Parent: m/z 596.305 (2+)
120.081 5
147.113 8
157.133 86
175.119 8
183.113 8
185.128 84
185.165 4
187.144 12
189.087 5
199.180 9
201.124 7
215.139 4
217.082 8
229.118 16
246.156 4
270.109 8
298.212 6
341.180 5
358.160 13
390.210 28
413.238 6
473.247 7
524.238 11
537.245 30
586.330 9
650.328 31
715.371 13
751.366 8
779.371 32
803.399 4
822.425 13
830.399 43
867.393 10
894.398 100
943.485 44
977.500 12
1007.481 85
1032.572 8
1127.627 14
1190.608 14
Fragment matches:
157.133 → a2
175.119 → y1
185.128 → b2
201.124 → LD-CO internal
229.118 → LD internal
246.156 → y2
298.212 → b3
358.160 → LDE internal
390.210 → y4
413.238 → b4
473.247 → y5-CH4SO
537.245 → y5
586.330 → y6-CH4SO
650.328 → y6
715.371 → y7-CH4SO
779.371 → y7
830.399 → y8-CH4SO
894.398 → y8
943.485 → y9-CH4SO
1007.481 → y9
Candidate: ALLDELM(+15.99)GSAR
How sure: 99%
Alternatives: none
Formula: C49H86N14O18S | Bonds covered: 8 of 10 | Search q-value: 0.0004 | Order taken from the database: A1-L2, G8-S9

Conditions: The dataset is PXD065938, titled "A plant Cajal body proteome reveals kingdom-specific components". This sample is of Nicotiana benthamiana origin. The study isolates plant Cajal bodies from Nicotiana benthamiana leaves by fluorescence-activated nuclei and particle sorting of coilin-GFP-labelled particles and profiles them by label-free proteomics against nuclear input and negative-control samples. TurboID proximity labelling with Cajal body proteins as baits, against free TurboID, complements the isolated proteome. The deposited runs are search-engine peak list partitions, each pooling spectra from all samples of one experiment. Digestion of the proteins employed trypsin. Fragment peaks have been charge-reduced to 1+ wherever their charge could be determined.